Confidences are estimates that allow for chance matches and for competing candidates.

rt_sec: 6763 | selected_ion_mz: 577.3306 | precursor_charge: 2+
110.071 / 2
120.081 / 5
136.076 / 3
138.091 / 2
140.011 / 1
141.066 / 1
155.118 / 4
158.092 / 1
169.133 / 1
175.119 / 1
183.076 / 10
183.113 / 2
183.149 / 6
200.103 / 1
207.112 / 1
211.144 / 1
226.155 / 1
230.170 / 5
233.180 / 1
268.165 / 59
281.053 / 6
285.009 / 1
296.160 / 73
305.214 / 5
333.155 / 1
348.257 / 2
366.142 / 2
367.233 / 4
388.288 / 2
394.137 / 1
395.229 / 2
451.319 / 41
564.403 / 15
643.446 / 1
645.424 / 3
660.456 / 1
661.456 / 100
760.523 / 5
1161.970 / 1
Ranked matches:
- (+42.01)-AS(+79.97)IVPLK(+304.21): 0.99
Mods: acetylation on the N-terminus, phosphorylation on S2 and a TMTpro tag on K7 | Formula: C44[13C]7H90N9[15N]2O16P | Intensity explained: 71% | Cleavages seen: 5 of 6 | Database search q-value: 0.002 | Order not fixed by the main ion series: A1-S2
Peak annotations: 183.076 is b2-H3PO4, 183.149 is int. PL-CO, 211.144 is int. PL, 281.053 is b2, 296.160 is b3-H3PO4, 305.214 is cleaved tag, 366.142 is a3, 394.137 is b3, 395.229 is b4-H3PO4, 451.319 is y1, 564.403 is y2, 643.446 is y3-H2O, 661.456 is y3, 760.523 is y4

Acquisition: The sample originates from Rattus norvegicus. The peptides result from digestion with trypsin. The measurements were made on Q Exactive HF.